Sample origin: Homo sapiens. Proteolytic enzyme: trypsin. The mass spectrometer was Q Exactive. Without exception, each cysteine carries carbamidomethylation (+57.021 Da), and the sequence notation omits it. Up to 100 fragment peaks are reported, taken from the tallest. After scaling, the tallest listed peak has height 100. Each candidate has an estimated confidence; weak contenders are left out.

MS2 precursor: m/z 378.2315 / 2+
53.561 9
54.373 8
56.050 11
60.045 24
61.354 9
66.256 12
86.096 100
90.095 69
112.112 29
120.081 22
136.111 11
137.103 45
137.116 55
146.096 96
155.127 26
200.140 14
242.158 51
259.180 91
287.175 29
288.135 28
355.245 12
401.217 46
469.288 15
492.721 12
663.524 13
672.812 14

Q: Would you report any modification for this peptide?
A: Modified: yes (a heavy SILAC label on K7).

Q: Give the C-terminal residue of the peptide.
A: K = lysine.

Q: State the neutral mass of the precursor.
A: By the relation M = (m/z − 1.00728) × 2, M is 754.448 Da.

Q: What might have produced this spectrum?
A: GFPVLSK(+8.01), high, 95%

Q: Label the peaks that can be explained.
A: 155.127: y1; 242.158: y2; 355.245: y3; 401.217: b4; 137.116: y1-18; 60.045: immonium S; 86.096: immonium L/I; 120.081: immonium F

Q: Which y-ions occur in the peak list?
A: y1, y2 and y3.

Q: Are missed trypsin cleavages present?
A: No.

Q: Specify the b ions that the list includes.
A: b4.